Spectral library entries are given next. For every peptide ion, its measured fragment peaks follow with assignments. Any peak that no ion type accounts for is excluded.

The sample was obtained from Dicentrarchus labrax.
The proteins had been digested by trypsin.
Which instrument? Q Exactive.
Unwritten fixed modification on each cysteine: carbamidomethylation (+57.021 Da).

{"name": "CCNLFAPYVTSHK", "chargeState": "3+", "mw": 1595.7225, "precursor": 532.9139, "msms": [[110.072, 100, "imm. H"], [120.081, 62, "imm. F"], [129.102, 35, "y1-H2O"], [130.086, 17, "y1-NH3"], [136.076, 96, "imm. Y"], [147.113, 29, "y1"], [284.171, 8, "y2"], [321.068, 11, "b2"], [416.222, 13, "y7++"], [435.112, 17, "b3"], [472.252, 12, "y4"], [548.195, 27, "b4"], [571.318, 20, "y5"], [734.383, 20, "y6"], [831.436, 23, "y7"]]}
Confidence: very strong, 99%

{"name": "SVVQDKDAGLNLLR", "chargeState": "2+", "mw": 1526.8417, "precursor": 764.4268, "msms": [[159.113, 72, "a2"], [175.119, 35, "y1"], [187.107, 100, "b2"], [228.134, 33, "int. VQ"], [244.092, 14, "int. QD"], [286.176, 23, "b3"], [288.202, 27, "y2"], [343.160, 26, "int. VQD"], [612.836, 27, "y11-H2O++"], [613.330, 28, "y11-NH3++"], [621.843, 18, "y11++"], [671.375, 28, "y12++"], [671.877, 36, "y12++ iso1"], [685.433, 39, "y6"], [756.470, 83, "y7"], [772.379, 12, "b7"], [871.500, 56, "y8"], [999.596, 60, "y9"], [1114.618, 63, "y10"], [1127.571, 12, "b11"], [1225.646, 14, "y11-NH3"], [1242.673, 22, "y11"], [1243.672, 24, "y11 iso1"], [1341.743, 21, "y12"]]}
Confidence: very strong, 99%